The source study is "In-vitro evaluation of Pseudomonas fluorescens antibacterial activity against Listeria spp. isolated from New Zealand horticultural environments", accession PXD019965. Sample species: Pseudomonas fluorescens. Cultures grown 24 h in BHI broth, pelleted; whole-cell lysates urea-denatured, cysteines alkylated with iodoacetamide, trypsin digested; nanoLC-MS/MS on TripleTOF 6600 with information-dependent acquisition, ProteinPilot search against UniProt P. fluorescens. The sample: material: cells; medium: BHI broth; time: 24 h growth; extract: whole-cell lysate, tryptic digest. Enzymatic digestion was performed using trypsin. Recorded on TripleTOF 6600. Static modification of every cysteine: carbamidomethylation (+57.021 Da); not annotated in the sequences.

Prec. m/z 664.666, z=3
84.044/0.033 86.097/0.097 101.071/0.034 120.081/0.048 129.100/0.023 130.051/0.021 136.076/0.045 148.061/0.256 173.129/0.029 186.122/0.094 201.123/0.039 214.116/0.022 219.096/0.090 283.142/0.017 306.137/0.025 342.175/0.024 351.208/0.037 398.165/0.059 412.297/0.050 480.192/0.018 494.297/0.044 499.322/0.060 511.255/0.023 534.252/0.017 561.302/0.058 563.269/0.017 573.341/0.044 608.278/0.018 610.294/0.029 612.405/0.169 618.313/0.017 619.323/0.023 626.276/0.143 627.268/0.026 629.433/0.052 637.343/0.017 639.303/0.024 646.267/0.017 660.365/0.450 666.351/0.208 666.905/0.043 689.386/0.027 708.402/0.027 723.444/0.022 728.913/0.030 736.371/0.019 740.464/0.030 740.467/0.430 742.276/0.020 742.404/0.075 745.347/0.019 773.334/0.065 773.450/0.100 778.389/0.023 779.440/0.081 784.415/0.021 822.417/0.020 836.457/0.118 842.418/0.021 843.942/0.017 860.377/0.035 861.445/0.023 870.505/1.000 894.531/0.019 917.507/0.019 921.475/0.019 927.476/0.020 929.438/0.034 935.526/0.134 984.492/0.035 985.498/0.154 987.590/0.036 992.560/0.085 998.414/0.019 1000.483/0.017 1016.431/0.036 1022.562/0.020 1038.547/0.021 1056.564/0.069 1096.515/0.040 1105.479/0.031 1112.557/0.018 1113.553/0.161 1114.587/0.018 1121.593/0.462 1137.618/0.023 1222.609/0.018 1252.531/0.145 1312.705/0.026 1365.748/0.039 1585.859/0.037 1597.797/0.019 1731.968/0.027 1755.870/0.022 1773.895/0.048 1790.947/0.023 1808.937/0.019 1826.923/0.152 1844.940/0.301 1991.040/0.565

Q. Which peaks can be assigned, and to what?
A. {"84.044": "imm(E-H2O)", "86.097": "imm(L/I)", "101.071": "imm(Q)", "120.081": "imm(F)", "130.051": "y1-H2O", "148.061": "y1", "219.096": "y2", "283.142": "internal-QPG", "398.165": "internal-PGQD", "412.297": "b4", "480.192": "y5", "499.322": "b5", "612.405": "b6", "626.276": "internal-PGQDLD", "627.268": "y6", "723.444": "b7-NH3", "740.467": "b7", "742.276": "y7", "843.942": "b16++", "894.531": "b9", "1137.618": "b11", "1252.531": "y12", "1365.748": "b13", "1755.870": "b17-H2O", "1773.895": "b17", "1826.923": "b18-H2O", "1844.940": "b18"}

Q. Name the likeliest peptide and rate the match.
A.
1. KAVISLQPGQDLDFSSSAE [85%]
2. KAIVSLQPGQDLDFSSSAE [15%]
Likely co-fragmented peptide: NVQGWGYAVFGK, 2+, precursor 663.33. Ions: b2 214.116, b3 342.175, y8 927.476, y9 984.492, y10 1112.557